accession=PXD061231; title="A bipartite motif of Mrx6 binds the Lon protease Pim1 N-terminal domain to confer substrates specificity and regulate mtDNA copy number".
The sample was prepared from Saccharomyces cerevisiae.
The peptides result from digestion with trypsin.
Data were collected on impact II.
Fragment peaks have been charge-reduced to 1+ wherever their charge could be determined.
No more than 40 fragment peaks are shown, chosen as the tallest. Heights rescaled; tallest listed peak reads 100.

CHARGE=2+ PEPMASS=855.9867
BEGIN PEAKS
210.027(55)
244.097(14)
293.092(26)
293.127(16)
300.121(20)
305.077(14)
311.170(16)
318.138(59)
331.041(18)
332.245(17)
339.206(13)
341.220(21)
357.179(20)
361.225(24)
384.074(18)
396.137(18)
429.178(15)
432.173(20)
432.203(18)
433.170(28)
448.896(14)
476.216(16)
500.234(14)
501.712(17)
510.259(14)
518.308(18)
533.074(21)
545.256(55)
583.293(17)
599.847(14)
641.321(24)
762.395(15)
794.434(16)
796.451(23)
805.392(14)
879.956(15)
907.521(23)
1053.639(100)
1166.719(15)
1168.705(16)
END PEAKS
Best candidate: TSENIIPSPIQTVAIK
Posterior probability: 60%
Precursor neutral mass: 1709.959 Da
Fragment matches:
b3-H2O 300.121
int(NII) 341.220
int(ENI) 357.179
b4 432.173
y10-H2O^2 518.308
b5 545.256
b6-NH3 641.321
y15-H2O^2 796.451
y10 1053.639
y11 1166.719